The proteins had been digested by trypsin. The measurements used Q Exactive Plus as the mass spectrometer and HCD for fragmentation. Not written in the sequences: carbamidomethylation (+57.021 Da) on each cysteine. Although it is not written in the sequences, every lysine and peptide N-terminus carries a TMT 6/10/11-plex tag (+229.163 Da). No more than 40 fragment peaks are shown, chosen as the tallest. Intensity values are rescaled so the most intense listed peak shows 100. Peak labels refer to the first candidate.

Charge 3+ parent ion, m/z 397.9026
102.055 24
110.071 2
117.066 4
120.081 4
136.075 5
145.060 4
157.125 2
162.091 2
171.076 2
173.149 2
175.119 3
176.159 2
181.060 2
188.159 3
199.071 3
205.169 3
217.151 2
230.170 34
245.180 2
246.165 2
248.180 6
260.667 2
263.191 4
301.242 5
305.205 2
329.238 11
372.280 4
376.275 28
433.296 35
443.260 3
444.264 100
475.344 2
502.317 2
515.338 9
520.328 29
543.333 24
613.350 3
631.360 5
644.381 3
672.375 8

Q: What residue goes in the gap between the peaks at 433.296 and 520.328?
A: The spacing of 87.032 matches serine (S), whose residue mass is 87.032.

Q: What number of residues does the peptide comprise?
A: 7 amino acid residues.

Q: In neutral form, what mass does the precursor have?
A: 1190.686 Da, where the mass equals 3 times (m/z − 1.00728).

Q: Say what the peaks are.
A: y1 376.275; y2 433.296; y2^2 217.151; y3 520.328; y3^2 260.667; b1 329.238; b2 444.264; b3 543.333; b4 672.375; y3-H2O 502.317; y4-H2O 631.360; a1 301.242; a3 515.338; a4 644.381; internal SG-CO 117.066; internal SG 145.060; Imm-E 102.055; tag ion 230.170

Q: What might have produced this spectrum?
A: VDVESGK (confidence 0.98)

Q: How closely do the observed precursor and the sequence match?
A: The m/z should be 397.9044 in theory, so the error is -4.4 ppm.

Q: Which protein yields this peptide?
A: Phosphatidylinositol 3,4,5-trisphosphate 5-phosphatase 1 (Inpp5d, Q9ES52), residues 321 to 327.

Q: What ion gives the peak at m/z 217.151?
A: The peak at m/z 217.151 is the ion y2^2, which here means the last 2 residues (GK), charge 2+.